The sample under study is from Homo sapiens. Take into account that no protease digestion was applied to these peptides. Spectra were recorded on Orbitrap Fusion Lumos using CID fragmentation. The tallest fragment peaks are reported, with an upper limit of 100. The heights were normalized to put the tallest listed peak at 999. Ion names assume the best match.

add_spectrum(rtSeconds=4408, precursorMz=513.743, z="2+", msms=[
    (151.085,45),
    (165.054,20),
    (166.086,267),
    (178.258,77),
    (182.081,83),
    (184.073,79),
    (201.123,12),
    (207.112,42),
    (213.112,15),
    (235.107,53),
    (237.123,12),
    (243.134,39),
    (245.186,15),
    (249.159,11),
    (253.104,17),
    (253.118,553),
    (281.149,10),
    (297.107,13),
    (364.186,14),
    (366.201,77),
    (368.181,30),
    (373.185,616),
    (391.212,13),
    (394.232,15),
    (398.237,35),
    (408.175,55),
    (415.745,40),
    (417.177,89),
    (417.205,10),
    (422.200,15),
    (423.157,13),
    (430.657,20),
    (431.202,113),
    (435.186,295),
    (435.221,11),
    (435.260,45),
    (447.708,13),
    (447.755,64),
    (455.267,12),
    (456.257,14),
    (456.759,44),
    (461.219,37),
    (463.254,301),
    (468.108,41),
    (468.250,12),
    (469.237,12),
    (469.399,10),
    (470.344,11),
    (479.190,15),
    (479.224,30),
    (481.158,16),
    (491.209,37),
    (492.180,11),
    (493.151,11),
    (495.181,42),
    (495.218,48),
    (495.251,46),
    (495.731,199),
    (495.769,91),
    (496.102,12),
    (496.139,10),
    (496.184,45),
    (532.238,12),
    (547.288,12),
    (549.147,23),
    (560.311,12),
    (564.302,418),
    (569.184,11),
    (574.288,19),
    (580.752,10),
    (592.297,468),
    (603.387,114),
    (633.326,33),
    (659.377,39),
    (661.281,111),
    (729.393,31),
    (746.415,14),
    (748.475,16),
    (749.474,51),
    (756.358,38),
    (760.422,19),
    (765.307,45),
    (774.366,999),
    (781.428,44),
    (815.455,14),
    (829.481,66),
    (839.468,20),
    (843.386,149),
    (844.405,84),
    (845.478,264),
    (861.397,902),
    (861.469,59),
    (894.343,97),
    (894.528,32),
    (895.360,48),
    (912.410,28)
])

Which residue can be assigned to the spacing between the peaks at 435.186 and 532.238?
The gap amounts to 97.052; the matching residue is proline (P) at residue mass 97.053.

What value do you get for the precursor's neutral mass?
(m/z − 1.00728) × 2 = 1025.471 Da.

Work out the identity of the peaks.
m/z 166.086: y1
m/z 253.118: y2
m/z 366.201: y3
m/z 592.297: y5
m/z 435.186: b4
m/z 532.238: b5
m/z 661.281: b6
m/z 774.366: b7
m/z 861.397: b8
m/z 235.107: y2-H2O
m/z 574.288: y5-H2O
m/z 417.177: b4-H2O
m/z 756.358: b7-H2O
m/z 843.386: b8-H2O
m/z 201.123: internal-IS
m/z 243.134: internal-EI

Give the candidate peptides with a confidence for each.
  SPSYPEISF - 99%